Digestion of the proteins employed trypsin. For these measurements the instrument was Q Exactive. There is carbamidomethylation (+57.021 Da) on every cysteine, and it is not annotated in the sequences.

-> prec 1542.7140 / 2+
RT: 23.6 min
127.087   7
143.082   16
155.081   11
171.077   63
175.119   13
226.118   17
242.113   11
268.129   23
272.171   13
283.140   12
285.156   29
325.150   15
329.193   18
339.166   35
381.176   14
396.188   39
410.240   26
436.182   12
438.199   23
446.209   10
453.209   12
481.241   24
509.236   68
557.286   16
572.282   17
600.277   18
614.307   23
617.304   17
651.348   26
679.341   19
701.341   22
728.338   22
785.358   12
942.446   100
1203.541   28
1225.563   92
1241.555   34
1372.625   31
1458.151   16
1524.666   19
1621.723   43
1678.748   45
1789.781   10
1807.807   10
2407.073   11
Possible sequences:
#1 GIP(ox)GPPGSP(ox)GPQGFQGPP(ox)GEPGEPGSSGPMGPR [unlikely, 25%]
#2 GIPGPP(ox)GSP(ox)GPQGFQGPP(ox)GEPGEPGSSGPMGPR [unlikely, 5%]
These differ only in where the modification sits.
Fragment assignments (first sequence):
127.09  internal-GP-CO
143.08  internal-P(ox)G-CO
155.08  internal-GP
171.08  internal-P(ox)G
175.12  y1
226.12  internal-PQ
242.11  internal-PGS
268.13  internal-P(ox)GP
272.17  y2
283.14  internal-GPQ
325.15  internal-GPP(ox)G
329.19  y3
339.17  internal-PPGS
381.18  internal-PGEP
396.19  internal-P(ox)GPQ
438.20  internal-PGEPG
453.21  internal-P(ox)GPQG
509.24  internal-P(ox)GPPGS
557.29  y5
600.28  internal-P(ox)GPQGF
614.31  y6
651.35  a8
679.34  b8
701.34  y7
942.45  y10
1203.54  y25++
1225.56  y13
1372.63  y29++
1524.67  y16
1621.72  y17
1678.75  y18
1789.78  y19-NH3